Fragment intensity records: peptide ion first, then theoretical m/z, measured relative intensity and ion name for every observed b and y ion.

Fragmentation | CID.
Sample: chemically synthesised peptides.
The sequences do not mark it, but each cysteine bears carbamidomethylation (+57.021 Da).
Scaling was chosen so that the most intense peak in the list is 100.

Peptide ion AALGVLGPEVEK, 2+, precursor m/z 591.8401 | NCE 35
1111.636  1 = y11;
1040.599  2 = y10;
1036.567  5 = b11;
927.515  15 = y9;
907.525  6 = b10;
870.493  6 = y8;
808.456  3 = b9;
771.425  71 = y7;
679.414  3 = b8;
658.341  100 = y6;
601.319  23 = y5;
582.361  62 = b7;
556.322  6 = y11(2+);
525.340  67 = b6;
520.803  25 = y10(2+);
504.266  1 = y4;
464.261  1 = y9(2+);
435.750  2 = y8(2+);
412.255  35 = b5;
386.216  2 = y7(2+);
375.224  3 = y3;
313.187  7 = b4;
276.155  2 = y2;
256.166  3 = b3

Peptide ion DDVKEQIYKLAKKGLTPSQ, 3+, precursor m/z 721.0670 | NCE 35
1703.969  1 = y15;
1574.927  1 = y14;
1559.879  1 = b13;
1431.784  1 = b12;
1333.784  1 = y12;
1303.689  2 = b11;
1232.652  1 = b10;
1170.720  1 = y11;
1119.568  5 = b9;
1042.625  7 = y10;
1008.062  21 = b18(2+);
991.473  8 = b8;
966.070  3 = y17(2+);
964.546  3 = b17(2+);
929.541  9 = y9;
916.536  100 = y16(2+);
916.020  100 = b16(2+);
865.496  22 = b15(2+);
858.504  12 = y8;
852.488  39 = y15(2+);
828.410  8 = b7;
808.954  1 = b14(2+);
787.967  11 = y14(2+);
780.443  8 = b13(2+);
730.409  5 = y7;
723.938  1 = y13(2+);
716.396  1 = b12(2+);
715.326  3 = b6;
667.396  7 = y12(2+);
652.348  6 = b11(2+);
616.830  3 = b10(2+);
602.314  1 = y6;
587.267  5 = b5;
585.864  4 = y11(2+);
560.288  2 = b9(2+);
545.293  1 = y5;
521.816  5 = y10(2+);
496.240  1 = b8(2+);
465.274  1 = y9(2+);
458.225  1 = b4;
432.209  4 = y4;
429.756  1 = y8(2+);
358.167  1 = b6(2+);
331.161  17 = y3;
330.130  2 = b3;
294.137  1 = b5(2+);
234.108  1 = y2;
231.061  1 = b2;
229.616  1 = b4(2+)

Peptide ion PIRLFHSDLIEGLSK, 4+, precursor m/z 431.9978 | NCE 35
1079.600  1 = b9;
966.516  1 = b8;
764.457  1 = b6;
759.461  1 = y7;
746.420  1 = b13(2+);
689.878  6 = b12(2+);
661.367  8 = b11(2+);
646.377  3 = y6;
627.398  1 = b5;
623.327  1 = y11(2+);
596.846  34 = b10(2+);
549.793  1 = y10(2+);
543.310  1 = y14(3+);
540.303  100 = b9(2+);
533.293  56 = y5;
526.959  2 = b14(3+);
483.761  17 = b8(2+);
481.264  1 = y9(2+);
480.329  1 = b4;
460.254  3 = b12(3+);
453.582  1 = y12(3+);
441.247  8 = b11(3+);
426.248  1 = b7(2+);
404.250  40 = y4;
398.233  7 = b10(3+);
382.732  8 = b6(2+);
380.234  2 = y7(2+);
367.245  1 = b3;
360.538  10 = b9(3+);
347.229  4 = y3;
323.692  5 = y6(2+);
322.843  6 = b8(3+);
314.202  1 = b5(2+);
284.501  1 = b7(3+);
267.150  4 = y5(2+);
255.490  1 = b6(3+);
234.145  6 = y2;
211.144  1 = b2;
202.629  2 = y4(2+);
174.118  1 = y3(2+);
147.113  2 = y1

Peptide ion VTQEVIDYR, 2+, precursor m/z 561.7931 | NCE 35
1023.511  4 = y8;
948.467  4 = b8;
922.463  42 = y7;
794.404  48 = y6;
785.404  32 = b7;
670.377  27 = b6;
665.362  37 = y5;
566.293  9 = y4;
557.293  1 = b5;
512.259  33 = y8(2+);
461.735  79 = y7(2+);
458.225  25 = b4;
453.209  100 = y3;
338.182  97 = y2;
333.184  1 = y5(2+);
329.182  4 = b3;
201.123  6 = b2;
175.119  3 = y1

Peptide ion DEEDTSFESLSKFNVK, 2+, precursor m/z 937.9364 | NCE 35
1728.760  18 = b15;
1630.796  6 = y14;
1629.692  16 = b14;
1515.649  22 = b13;
1501.753  8 = y13;
1386.726  21 = y12;
1368.580  8 = b12;
1285.679  60 = y11;
1240.485  15 = b11;
1198.647  62 = y10;
1153.453  7 = b10;
1051.578  63 = y9;
1040.369  9 = b9;
953.337  11 = b8;
922.536  96 = y8;
880.423  96 = y15(2+);
864.884  28 = b15(2+);
835.504  30 = y7;
824.294  11 = b7;
815.902  48 = y14(2+);
815.349  5 = b14(2+);
758.328  5 = b13(2+);
751.380  36 = y13(2+);
722.420  58 = y6;
693.867  100 = y12(2+);
684.794  10 = b12(2+);
677.226  12 = b6;
643.343  10 = y11(2+);
635.388  17 = y5;
599.827  7 = y10(2+);
590.194  13 = b5;
526.293  4 = y9(2+);
507.293  31 = y4;
489.146  9 = b4;
374.119  10 = b3;
360.224  9 = y3

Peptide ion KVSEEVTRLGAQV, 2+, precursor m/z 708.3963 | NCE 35
1298.706  2 = b12;
1287.690  27 = y12;
1188.622  76 = y11;
1170.648  23 = b11;
1101.590  12 = y10;
1099.611  10 = b10;
1042.589  21 = b9;
972.547  31 = y9;
929.505  27 = b8;
843.505  33 = y8;
773.404  7 = b7;
744.436  39 = y7;
672.356  18 = b6;
649.857  100 = b12(2+);
644.349  13 = y12(2+);
643.389  18 = y6;
594.815  12 = y11(2+);
585.828  14 = b11(2+);
573.288  8 = b5;
551.299  1 = y10(2+);
550.309  4 = b10(2+);
521.798  4 = b9(2+);
487.287  11 = y5;
465.256  2 = b8(2+);
444.245  4 = b4;
422.256  1 = y8(2+);
387.206  1 = b7(2+);
374.203  2 = y4;
322.198  1 = y6(2+);
317.182  2 = y3;
315.203  2 = b3;
246.145  3 = y2;
228.171  8 = b2